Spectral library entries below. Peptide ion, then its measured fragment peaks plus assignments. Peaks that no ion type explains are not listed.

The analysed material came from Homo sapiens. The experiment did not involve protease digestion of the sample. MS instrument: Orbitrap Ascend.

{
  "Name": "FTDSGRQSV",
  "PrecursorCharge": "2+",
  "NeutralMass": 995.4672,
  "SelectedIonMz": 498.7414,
  "mz": [120.08, 205.12, 217.08, 221.13, 231.11, 249.12, 301.16, 346.14, 364.15, 416.19, 546.30, 633.33, 664.31, 730.35, 731.34, 748.36, 792.36, 831.40, 849.41, 861.39, 879.40],
  "height": [455, 19, 17, 299, 40, 95, 11, 28, 16, 19, 107, 380, 15, 27, 51, 999, 25, 48, 396, 14, 12],
  "annotation": ["Imm-F", "y2", "int(TD)", "a2", "b2-H2O", "b2", "int(SGR)", "b3-H2O", "b3", "int(DSGR)", "y5", "y6", "b6", "y7-H2O", "y7-NH3", "y7", "b7", "y8-H2O", "y8", "b8-H2O", "b8"]
}
Probability correct: 0.99

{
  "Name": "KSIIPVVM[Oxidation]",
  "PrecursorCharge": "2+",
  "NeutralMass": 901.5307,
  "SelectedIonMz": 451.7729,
  "mz": [166.05, 201.12, 216.13, 265.12, 296.20, 329.22, 397.25, 414.31, 424.29, 442.30, 461.24, 610.43, 620.41, 638.42, 737.49],
  "height": [999, 164, 62, 626, 175, 65, 89, 101, 84, 390, 690, 104, 81, 516, 469],
  "annotation": ["y1", "y2-CH4SO", "b2", "y2", "int(PVV)", "b3", "y4-CH4SO", "a4", "b4-H2O", "b4", "y4", "a6", "b6-H2O", "b6", "b7"]
}
Probability correct: 0.99

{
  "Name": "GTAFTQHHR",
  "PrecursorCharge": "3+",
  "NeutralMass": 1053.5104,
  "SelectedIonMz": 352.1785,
  "mz": [110.07, 120.08, 141.07, 159.08, 175.12, 191.12, 212.10, 219.11, 225.12, 230.11, 280.64, 312.18, 320.16, 330.67, 404.20, 448.73, 449.24, 560.27, 577.30, 678.35, 825.41],
  "height": [238, 378, 102, 87, 392, 191, 65, 47, 87, 53, 68, 278, 50, 100, 89, 94, 456, 67, 302, 999, 307],
  "annotation": ["Imm-H", "Imm-F", "b2-H2O", "b2", "y1", "int(AF-CO)", "b3-H2O", "int(AF)", "y3++", "b3", "y4-NH3++", "y2", "int(TAF)", "y5-H2O++", "y6-H2O++", "y7++", "y3", "y4-NH3", "y4", "y5", "y6"]
}
Probability correct: 0.99